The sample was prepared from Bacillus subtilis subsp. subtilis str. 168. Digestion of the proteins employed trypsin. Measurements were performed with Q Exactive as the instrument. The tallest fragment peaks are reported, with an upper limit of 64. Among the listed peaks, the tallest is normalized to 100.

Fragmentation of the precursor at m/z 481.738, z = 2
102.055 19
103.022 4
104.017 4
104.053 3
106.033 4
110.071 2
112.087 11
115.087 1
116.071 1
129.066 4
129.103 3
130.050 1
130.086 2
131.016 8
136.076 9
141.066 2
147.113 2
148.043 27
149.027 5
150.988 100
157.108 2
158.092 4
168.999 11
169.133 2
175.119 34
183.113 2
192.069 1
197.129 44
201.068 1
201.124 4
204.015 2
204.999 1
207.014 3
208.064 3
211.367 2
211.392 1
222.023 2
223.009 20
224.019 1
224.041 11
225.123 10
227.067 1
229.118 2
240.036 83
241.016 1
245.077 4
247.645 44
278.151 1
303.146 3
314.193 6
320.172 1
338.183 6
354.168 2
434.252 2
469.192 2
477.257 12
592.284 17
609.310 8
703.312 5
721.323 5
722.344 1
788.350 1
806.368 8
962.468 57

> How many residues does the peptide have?
The peptide has 7 residues.

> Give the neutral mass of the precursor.
(m/z − 1.00728) × 2 = 961.461 Da.

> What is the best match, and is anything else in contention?
1) (-17.03)-QLEDYRR: 0.90

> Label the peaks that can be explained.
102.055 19 Imm-E
103.022 4 n/a
104.017 4 n/a
104.053 3 n/a
106.033 4 n/a
110.071 2 n/a
112.087 11 Imm-R-NH3
115.087 1 n/a
116.071 1 n/a
129.066 4 n/a
129.103 3 n/a
130.050 1 n/a
130.086 2 n/a
131.016 8 n/a
136.076 9 Imm-Y
141.066 2 n/a
147.113 2 n/a
148.043 27 n/a
149.027 5 n/a
150.988 100 n/a
157.108 2 y1-H2O+
158.092 4 y1-NH3+
168.999 11 n/a
169.133 2 n/a
175.119 34 y1+
183.113 2 n/a
192.069 1 n/a
197.129 44 a2+
201.068 1 n/a
201.124 4 n/a
204.015 2 n/a
204.999 1 n/a
207.014 3 n/a
208.064 3 n/a
211.367 2 n/a
211.392 1 n/a
222.023 2 n/a
223.009 20 n/a
224.019 1 n/a
224.041 11 n/a
225.123 10 b2+
227.067 1 n/a
229.118 2 n/a
240.036 83 n/a
241.016 1 n/a
245.077 4 n/a
247.645 44 n/a
278.151 1 n/a
303.146 3 n/a
314.193 6 y2-NH3+
320.172 1 n/a
338.183 6 n/a
354.168 2 b3+
434.252 2 n/a
469.192 2 b4+
477.257 12 y3-NH3+
592.284 17 y4-NH3+
609.310 8 y4+
703.312 5 n/a
721.323 5 y5-NH3+
722.344 1 n/a
788.350 1 b6+
806.368 8 n/a
962.468 57 precursor+

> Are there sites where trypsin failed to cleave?
1 altogether: after R6.

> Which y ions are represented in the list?
y1 and y4.

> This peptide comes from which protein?
5-methyltetrahydropteroyltriglutamate--homocysteine methyltransferase (metE, P80877), residues 138 to 144.